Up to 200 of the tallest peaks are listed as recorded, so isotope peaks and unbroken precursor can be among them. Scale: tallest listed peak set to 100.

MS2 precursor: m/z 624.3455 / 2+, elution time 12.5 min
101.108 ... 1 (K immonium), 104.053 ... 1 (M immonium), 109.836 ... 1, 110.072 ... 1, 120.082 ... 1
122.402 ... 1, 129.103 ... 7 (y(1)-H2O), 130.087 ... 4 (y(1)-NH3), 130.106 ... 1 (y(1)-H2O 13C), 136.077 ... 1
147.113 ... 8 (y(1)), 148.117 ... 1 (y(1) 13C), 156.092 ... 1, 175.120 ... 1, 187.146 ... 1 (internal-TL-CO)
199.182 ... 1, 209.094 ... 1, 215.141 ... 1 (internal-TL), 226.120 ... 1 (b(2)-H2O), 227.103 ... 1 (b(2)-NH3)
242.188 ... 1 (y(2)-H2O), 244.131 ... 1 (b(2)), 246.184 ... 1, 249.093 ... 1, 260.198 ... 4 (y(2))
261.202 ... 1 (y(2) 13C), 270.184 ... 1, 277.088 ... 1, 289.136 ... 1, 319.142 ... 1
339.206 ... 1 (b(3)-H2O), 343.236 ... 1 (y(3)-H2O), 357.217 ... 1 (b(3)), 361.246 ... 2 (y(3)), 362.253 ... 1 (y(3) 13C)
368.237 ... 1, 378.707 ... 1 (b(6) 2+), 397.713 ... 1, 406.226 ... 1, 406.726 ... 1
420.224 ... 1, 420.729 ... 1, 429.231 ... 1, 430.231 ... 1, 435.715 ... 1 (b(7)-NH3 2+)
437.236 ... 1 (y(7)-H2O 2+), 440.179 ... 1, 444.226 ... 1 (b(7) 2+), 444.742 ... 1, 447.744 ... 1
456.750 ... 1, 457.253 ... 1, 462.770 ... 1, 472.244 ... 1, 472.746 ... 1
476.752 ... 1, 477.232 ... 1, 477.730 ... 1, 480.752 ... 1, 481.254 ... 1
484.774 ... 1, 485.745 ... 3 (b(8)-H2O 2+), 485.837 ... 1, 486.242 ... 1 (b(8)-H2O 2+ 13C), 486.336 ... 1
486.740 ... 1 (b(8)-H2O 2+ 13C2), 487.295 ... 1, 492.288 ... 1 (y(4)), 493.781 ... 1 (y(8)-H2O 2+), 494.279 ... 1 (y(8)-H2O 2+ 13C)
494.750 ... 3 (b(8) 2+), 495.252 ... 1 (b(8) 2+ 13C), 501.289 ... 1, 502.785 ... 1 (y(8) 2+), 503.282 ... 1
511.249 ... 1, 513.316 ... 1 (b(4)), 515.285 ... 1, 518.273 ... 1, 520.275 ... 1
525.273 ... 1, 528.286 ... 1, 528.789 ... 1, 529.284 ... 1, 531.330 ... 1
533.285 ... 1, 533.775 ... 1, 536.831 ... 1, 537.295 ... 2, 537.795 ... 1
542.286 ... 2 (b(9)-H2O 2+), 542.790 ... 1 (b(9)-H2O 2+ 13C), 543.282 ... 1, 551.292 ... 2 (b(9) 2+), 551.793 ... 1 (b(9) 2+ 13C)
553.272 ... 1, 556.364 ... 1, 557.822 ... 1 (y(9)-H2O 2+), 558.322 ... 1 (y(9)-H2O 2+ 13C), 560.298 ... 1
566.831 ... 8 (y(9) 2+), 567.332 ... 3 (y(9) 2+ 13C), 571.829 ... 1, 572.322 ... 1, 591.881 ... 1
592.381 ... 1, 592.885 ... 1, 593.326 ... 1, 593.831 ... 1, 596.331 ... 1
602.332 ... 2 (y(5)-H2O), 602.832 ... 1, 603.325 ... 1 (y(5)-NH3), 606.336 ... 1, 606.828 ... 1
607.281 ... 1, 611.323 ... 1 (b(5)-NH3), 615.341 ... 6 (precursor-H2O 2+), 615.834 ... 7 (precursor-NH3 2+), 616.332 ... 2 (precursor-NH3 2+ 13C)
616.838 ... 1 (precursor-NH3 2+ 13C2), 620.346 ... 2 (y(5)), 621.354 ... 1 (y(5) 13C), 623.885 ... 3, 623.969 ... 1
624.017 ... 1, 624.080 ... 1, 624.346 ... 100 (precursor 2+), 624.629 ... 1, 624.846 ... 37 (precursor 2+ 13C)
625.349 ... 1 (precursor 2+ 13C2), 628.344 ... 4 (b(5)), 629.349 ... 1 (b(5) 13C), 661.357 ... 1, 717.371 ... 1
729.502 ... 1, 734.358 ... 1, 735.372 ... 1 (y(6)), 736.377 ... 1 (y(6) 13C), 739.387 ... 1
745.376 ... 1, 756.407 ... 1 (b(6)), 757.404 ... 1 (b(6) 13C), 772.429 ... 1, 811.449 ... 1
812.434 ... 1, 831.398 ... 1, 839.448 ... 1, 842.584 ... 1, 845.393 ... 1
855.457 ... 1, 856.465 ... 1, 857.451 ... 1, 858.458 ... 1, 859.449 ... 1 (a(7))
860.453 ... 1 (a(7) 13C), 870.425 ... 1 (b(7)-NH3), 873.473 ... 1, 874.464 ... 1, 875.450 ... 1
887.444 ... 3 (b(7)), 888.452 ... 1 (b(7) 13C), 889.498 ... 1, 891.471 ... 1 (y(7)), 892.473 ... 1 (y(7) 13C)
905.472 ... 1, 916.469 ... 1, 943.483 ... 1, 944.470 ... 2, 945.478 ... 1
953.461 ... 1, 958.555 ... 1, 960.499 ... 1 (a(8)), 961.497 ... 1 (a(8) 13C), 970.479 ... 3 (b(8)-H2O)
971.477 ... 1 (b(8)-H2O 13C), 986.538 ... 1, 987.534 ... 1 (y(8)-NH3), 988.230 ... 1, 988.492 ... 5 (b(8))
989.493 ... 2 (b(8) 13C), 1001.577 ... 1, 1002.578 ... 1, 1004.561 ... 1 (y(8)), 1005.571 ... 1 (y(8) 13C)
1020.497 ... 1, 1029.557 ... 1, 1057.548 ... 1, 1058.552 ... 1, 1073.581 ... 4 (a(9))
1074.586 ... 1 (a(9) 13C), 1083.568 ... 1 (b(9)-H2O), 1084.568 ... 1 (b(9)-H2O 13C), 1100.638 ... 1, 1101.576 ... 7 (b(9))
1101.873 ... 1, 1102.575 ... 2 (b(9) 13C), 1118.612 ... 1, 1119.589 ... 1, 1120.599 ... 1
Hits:
1. DKIRDQMTLK - very strong, 99%
PTMs: none
Elemental formula: C52H94N16O17S
Precursor mass error: +4.9 ppm
Intensity explained: 85%
Backbone bonds with an ion: 9 of 9
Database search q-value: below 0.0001

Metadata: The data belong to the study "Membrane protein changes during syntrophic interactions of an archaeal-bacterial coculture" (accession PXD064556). The study covers Nitratidesulfovibrio vulgaris str. Hildenborough and Methanococcus maripaludis S2. Conditions of this sample: material: whole cells; medium: CCMA medium, anaerobic, 37 °C; time: stationary phase. The proteins underwent trypsin digestion. Acquisition details: instrument Orbitrap Exploris 480, fragmentation HCD.